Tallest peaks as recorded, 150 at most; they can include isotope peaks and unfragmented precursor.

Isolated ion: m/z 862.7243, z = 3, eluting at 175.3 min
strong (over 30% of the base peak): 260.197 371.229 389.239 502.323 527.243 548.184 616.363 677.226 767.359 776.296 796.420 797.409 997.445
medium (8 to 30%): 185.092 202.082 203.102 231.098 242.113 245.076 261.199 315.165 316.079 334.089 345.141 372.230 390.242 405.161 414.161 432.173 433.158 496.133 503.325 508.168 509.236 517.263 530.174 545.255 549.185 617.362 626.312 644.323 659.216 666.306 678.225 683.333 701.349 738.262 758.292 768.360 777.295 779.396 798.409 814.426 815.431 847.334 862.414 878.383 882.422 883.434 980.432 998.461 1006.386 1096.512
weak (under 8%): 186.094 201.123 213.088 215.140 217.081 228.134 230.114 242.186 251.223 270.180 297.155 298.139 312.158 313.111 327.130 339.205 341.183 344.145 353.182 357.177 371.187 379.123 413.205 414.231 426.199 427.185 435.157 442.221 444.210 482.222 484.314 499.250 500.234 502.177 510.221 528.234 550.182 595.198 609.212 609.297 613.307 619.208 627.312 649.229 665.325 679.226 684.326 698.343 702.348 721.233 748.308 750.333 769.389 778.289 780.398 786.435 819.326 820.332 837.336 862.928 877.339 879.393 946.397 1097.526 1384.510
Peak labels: 260.197 -> y2 | 389.239 -> y3 | 502.323 -> y4 | 616.363 -> y5 | 767.359 -> y6 | 997.445 -> y8 | 1096.512 -> y9 | 231.098 -> b2 | 345.141 -> b3 | 432.173 -> b4 | 545.255 -> b5 | 644.323 -> b6 | 701.349 -> b7 | 814.426 -> b8 | 242.186 -> y2-18 | 371.229 -> y3-18 | 484.314 -> y4-18 | 750.333 -> y6-17 | 878.383 -> y7-18 | 980.432 -> y8-17 | 213.088 -> b2-18 | 327.130 -> b3-18 | 414.161 -> b4-18 | 527.243 -> b5-18 | 528.234 -> b5-17 | 626.312 -> b6-18 | 683.333 -> b7-18 | 684.326 -> b7-17 | 796.420 -> b8-18 | 797.409 -> b8-17 | 203.102 -> a2 | 517.263 -> a5 | 786.435 -> a8 | 185.092 -> internal PS | 201.123 -> internal SL | 202.082 -> internal NS | 217.081 -> internal DE-28 | 228.134 -> internal NL | 245.076 -> internal DE | 270.180 -> internal LVG | 297.155 -> internal NSL-18 | 315.165 -> internal NSL | 316.079 -> internal PSC(+45.99)-18 | 334.089 -> internal PSC(+45.99) | 344.145 -> internal VDE | 357.177 -> internal NLE | 414.231 -> internal NSLV | 433.158 -> internal PSC(+45.99)V | 444.210 -> internal ENSL | 496.133 -> internal TEC(+47.98)N | 508.168 -> internal EC(+47.98)NL | 548.184 -> internal PSC(+45.99)VD | 677.226 -> internal PSC(+45.99)VDE | 186.094 -> internal PS M+1 | 261.199 -> y2 M+1 | 372.230 -> y3-18 M+1 | 390.242 -> y3 M+1 | 503.325 -> y4 M+1 | 549.185 -> internal PSC(+45.99)VD M+1 | 617.362 -> y5 M+1 | 627.312 -> b6-18 M+1 | 678.225 -> internal PSC(+45.99)VDE M+1 | 679.226 -> internal PSC(+45.99)VDE M+2 | 702.348 -> b7 M+1 | 768.360 -> y6 M+1 | 798.409 -> b8-17 M+1 | 815.431 -> b8 M+1 | 879.393 -> y7-18 M+1
Peptide candidates: {"TENSLVGLPSC(+45.99)VDEVTEC(+47.98)NLELK": 0.90}
Mods: methylthio (MMTS) blocking on C11 and trioxidation on C18 | Explained intensity: 74% | Backbone bonds with an ion: 14 of 22 | Organism: Homo sapiens | Neutral mass: 2585.151 Da | Order taken from the database: T1-E2, P9-E14, T16-E17, L22-K23

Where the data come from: The biological source of the sample is Homo sapiens. Experimental condition: strain: HEK293T; material: cells (anti-FLAG immunoprecipitate); time: 48 h after transfection. Protein digestion was performed with trypsin. The spectra come from Q Exactive, and fragmentation was by HCD.